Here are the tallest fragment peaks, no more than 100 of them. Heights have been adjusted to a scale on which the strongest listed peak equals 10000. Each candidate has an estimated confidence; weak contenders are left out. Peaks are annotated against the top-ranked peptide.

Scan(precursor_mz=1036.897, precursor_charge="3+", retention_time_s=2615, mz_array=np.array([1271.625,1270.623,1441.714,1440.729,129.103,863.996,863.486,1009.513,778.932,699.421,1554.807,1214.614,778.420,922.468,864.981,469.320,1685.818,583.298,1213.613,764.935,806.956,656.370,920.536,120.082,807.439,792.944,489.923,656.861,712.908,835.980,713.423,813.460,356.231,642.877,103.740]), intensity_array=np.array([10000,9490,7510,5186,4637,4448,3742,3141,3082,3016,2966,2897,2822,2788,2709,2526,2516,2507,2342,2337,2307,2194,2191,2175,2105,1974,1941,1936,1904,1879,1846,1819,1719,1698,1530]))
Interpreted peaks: 583.298 y5 | 922.468 y8 | 1009.513 y9 | 1213.613 y11 | 1270.623 y12 | 1440.729 y14 | 356.231 b3 | 469.320 b4 | 656.370 b12 2+ | 712.908 b13 2+ | 778.420 b14 2+ | 863.486 b16 2+ | 129.103 y1-H2O | 120.082 imm F | 863.996 b16 2+ M+1 | 1214.614 y11 M+1 | 1271.625 y12 M+1
Leading candidate: KVQITAQEKGDLIMIGIGGFSPLEGFMTK
Estimated confidence: 0.90
Close rivals: nothing close
Elemental formula: C140H230N34O41S2
Calculated mass: 3107.6399 Da
Intensity explained: 59%
Bonds covered: 12 of 28
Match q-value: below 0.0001
Order not fixed by the main ion series: K1-Q3, T5-L12, G19-F20, P22-E24, G25-K29

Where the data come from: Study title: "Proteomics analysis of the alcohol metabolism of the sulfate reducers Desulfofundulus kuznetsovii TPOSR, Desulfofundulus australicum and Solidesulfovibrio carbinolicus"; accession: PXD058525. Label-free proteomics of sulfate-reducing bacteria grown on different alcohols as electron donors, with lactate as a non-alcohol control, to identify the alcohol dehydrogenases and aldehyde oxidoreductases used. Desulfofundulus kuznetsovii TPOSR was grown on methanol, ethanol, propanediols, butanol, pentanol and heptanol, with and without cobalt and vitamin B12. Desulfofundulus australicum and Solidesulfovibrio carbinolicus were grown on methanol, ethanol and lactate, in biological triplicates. Sample details: material: cells; genotype: wild type; treatment: electron donor: ethanol; dose: 20 mM; medium: sulfate basal medium with cobalt and vitamin B12; time: mid-exponential phase. Proteins were cut into peptides with trypsin. Instrument used: Orbitrap Exploris 480. Fragmentation used: HCD.